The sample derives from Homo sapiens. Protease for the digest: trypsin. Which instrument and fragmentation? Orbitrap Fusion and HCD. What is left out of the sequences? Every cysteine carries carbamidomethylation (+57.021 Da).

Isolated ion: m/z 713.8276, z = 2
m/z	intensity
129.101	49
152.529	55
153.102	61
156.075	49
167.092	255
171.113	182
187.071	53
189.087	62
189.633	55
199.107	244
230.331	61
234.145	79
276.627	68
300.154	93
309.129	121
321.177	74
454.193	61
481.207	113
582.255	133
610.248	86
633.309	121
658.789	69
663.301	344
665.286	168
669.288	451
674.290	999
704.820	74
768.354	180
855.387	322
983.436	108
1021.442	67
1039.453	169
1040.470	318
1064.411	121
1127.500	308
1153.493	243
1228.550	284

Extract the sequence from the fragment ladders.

Converting the precursor at m/z 713.8276 (2+) to neutral mass gives 1425.641 Da.

y series, read from the C-terminus, starting from water plus a proton (19.018):
y2 234.145: +215.127 = possibly K + S
y3 321.177: +87.032 = S
y4 481.207: +160.030 = C(+57.02)
y5 582.255: +101.048 = T
y6 669.288: +87.033 = S
y7 768.354: +99.066 = V
y8 855.387: +87.033 = S
y9 983.436: +128.049 = Q
y10 1040.470: +57.034 = G
y11 1127.500: +87.030 = S
y12 1228.550: +101.050 = T
Intact peptide (MH+) less the final y ion: 198.10 = possibly P + T

b series from the N-terminal end, starting value H+ (1.007):
b2 199.107: +198.100 = possibly P + T
b3 300.154: +101.047 = T

These steps get as far as <198.100>TSGQSVSTCS<215.127>, leaving the gaps open.

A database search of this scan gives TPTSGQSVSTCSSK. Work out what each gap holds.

Gap 198.100 -> TP (198.100)
Gap 215.127 -> SK (215.127)
The peptide's calculated mass is 1425.641 Da.

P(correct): 0.99
Marked peaks:
- y_2, 234.145
- y_3, 321.177
- y_4, 481.207
- y_5, 582.255
- y_6, 669.288
- y_7, 768.354
- y_8, 855.387
- y_9, 983.436
- y_10, 1040.470
- y_11, 1127.500
- y_12, 1228.550
- y_13 2+, 663.301
- b_2, 199.107
- b_3, 300.154
- y_1-H2O, 129.101
- a_2, 171.113
- precursor-H2O 2+, 704.820
- TS internal, 189.087